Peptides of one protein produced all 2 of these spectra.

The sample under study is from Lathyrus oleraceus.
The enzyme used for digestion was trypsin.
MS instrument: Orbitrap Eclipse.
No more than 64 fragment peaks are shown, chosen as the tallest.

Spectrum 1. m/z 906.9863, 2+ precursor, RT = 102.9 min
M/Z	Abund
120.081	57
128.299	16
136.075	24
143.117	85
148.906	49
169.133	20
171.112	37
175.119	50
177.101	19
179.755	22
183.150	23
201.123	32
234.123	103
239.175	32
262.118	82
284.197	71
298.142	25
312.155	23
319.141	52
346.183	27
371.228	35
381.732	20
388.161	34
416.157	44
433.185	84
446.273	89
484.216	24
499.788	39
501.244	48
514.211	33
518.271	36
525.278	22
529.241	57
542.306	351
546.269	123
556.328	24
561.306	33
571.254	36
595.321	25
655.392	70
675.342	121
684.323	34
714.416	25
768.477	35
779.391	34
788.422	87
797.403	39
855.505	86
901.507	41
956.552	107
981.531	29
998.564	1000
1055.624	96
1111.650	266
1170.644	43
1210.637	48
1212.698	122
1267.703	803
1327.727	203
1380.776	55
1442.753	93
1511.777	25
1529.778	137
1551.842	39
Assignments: {"imm. F": 120.081, "y1": 175.119, "internal VT": 201.123, "a2": 234.123, "b2": 262.118, "internal PDV": 312.155, "b3": 319.141, "y3": 346.183, "b4-NH3": 416.157, "b4": 433.185, "a5": 518.271, "y5-NH3": 525.278, "b5-NH3": 529.241, "y5": 542.306, "b5": 546.269, "y6": 655.392, "y7": 768.477, "y8": 855.505, "y9": 956.552, "y10": 1055.624, "y11": 1170.644, "y12": 1267.703, "y13": 1380.776, "y15": 1551.842}
Rank 1: NFGNLPDVTSLIPVGNR (0.99)

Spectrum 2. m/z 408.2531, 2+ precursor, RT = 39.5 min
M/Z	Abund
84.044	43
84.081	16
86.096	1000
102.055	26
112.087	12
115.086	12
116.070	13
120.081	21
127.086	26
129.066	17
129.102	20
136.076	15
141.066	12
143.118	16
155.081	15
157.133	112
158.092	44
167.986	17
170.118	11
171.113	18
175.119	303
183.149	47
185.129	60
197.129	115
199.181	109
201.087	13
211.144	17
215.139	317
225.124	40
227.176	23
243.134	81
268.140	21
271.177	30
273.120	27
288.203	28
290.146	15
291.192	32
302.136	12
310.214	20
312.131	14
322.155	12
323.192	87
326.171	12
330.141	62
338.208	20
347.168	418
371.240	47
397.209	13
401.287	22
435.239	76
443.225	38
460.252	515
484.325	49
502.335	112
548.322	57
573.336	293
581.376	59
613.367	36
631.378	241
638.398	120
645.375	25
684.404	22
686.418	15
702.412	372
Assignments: {"imm. L/I": 86.096, "imm. R-NH3": 112.087, "a2": 157.133, "y1-NH3": 158.092, "y1": 175.119, "b2": 185.129, "internal TL-H2O": 197.129, "internal LL-CO": 199.181, "internal AQ[+0.9840]": 201.087, "internal TL": 215.139, "internal LL": 227.176, "y2-NH3": 271.177, "y2": 288.203, "internal AQ[+0.9840]T": 302.136, "b4-H2O": 397.209, "y3": 401.287, "y4-H2O": 484.325, "y4": 502.335, "y5-H2O": 613.367, "y5": 631.378, "y6-H2O": 684.404, "y6": 702.412}
Rank 1: IAQ[+0.9840]TLLR (0.99)

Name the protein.
NAD(P)-binding domain-containing protein (KIW84_075688, A0A9D4ZZT6, Pisum sativum).

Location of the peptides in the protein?
NFGNLPDVTSLIPVGNR (75-91), IAQTLLR (124-130).

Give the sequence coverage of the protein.
In residues: 24 of 503, or 5%.